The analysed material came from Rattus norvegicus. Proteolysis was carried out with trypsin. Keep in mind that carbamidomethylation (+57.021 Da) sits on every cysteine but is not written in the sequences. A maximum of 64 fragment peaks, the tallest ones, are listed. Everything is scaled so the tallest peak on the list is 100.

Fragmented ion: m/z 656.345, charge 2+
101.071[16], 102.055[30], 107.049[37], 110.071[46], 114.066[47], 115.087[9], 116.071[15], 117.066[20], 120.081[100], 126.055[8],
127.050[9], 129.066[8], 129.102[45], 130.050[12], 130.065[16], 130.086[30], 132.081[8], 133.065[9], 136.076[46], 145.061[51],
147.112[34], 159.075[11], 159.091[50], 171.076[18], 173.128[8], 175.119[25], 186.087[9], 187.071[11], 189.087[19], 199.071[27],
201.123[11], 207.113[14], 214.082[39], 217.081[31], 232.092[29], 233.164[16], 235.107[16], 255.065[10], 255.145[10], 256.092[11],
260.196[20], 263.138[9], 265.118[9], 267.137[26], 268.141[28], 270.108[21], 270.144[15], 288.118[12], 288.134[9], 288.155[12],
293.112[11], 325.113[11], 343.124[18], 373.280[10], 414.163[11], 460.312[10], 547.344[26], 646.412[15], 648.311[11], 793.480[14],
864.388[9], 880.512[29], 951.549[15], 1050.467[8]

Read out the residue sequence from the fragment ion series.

The precursor at m/z 656.345 with charge 2+ has a neutral mass of 1310.675 Da.

The y ions, taken from the C-terminus, build up from water plus a proton (19.018):
y1 147.112: +128.094 = K
y2 260.196: +113.084 = L/I
y3 373.280: +113.084 = L/I
y4 460.312: +87.032 = S
y5 547.344: +87.032 = S
y6 646.412: +99.068 = V
y7 793.480: +147.068 = F
y8 880.512: +87.032 = S
y9 951.549: +71.037 = A
Subtract the last y ion from the whole peptide (MH+): 360.13 = a gap of unknown composition

b series read N-terminus first; origin at a proton (1.007):
b2 145.061: +144.054 = maybe G + S; order not shown
b3 232.092: +87.031 = S

Given the precursor mass, the b ion at 232.092 and the y ion at 951.549 break bonds that are 129.05 apart: E

Together the steps give <gap 144.054>SEASFVSSLLK, with each open stretch written as its mass. L = Leu or Ile.

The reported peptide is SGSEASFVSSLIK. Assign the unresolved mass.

Gap 144.054 -> SG (144.053)
Whole peptide: calculated 1310.672 Da, measured 1310.675.

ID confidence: confident, 99%
Identified fragments:
102.055 → E immonium
117.066 → a2
120.081 → F immonium
127.050 → b2-H2O
129.102 → y1-H2O
130.086 → y1-NH3
145.061 → b2
147.112 → y1
214.082 → b3-H2O
232.092 → b3
260.196 → y2
270.108 → internal-SEA-H2O
270.144 → internal-SSL-H2O
288.118 → internal-SEA
288.155 → internal-SSL
343.124 → b4-H2O
373.280 → y3
414.163 → b5-H2O
460.312 → y4
547.344 → y5
646.412 → y6
793.480 → y7
880.512 → y8
951.549 → y9